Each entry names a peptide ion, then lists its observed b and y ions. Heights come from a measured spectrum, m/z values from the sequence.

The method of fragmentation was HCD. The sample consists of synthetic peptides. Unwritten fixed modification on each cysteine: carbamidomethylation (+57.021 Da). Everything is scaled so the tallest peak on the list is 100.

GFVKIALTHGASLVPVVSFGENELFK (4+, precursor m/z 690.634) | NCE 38
#1 147.113 [27%] "y1"
#2 205.097 [32%] "b2"
#3 294.181 [38%] "y2"
#4 304.166 [19%] "b3"
#5 407.265 [22%] "y3"
#6 432.261 [5%] "b4"
#7 484.290 [9%] "b9++"
#8 492.245 [8%] "y8++"
#9 497.961 [1%] "b15+++"
#10 512.801 [23%] "b10++"
#11 536.308 [12%] "y4"
#12 545.345 [16%] "b5"
#13 548.319 [39%] "b11++"
#14 591.835 [100%] "b12++"
#15 616.382 [9%] "b6"
#16 648.377 [65%] "b13++"
#17 650.351 [22%] "y5"
#18 697.911 [63%] "b14++"
#19 729.466 [6%] "b7"
#20 746.438 [11%] "b15++"
#21 779.393 [15%] "y6"
#22 795.972 [4%] "b16++"
#23 830.513 [5%] "b8"
#24 836.415 [83%] "y7"
#25 967.572 [4%] "b9"
#26 983.483 [26%] "y8"
#27 1024.594 [2%] "b10"
#28 1070.515 [43%] "y9"
#29 1095.631 [5%] "b11"
#30 1169.584 [13%] "y10"
#31 1182.663 [6%] "b12"
#32 1295.747 [7%] "b13"
#33 1394.815 [19%] "b14"

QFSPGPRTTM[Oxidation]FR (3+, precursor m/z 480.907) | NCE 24
#1 175.119 [4%] "y1"
#2 276.134 [4%] "b2"
#3 322.187 [2%] "y2"
#4 363.166 [1%] "b3"
#5 462.740 [14%] "y7++"
#6 469.223 [24%] "y3"
#7 491.250 [31%] "y8++"
#8 539.777 [100%] "y9++"
#9 583.293 [73%] "y10++"
#10 656.827 [16%] "y11++"
#11 671.318 [1%] "y5"

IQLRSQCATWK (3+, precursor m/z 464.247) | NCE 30
#1 147.113 [16%] "y1"
#2 242.150 [12%] "b2"
#3 333.192 [17%] "y2"
#4 434.240 [8%] "y3"
#5 505.277 [4%] "y4"
#6 518.753 [11%] "y8++"
#7 575.295 [92%] "y9++"
#8 639.325 [100%] "y10++"
#9 665.308 [4%] "y5"
#10 726.426 [2%] "b6"
#11 880.398 [2%] "y7"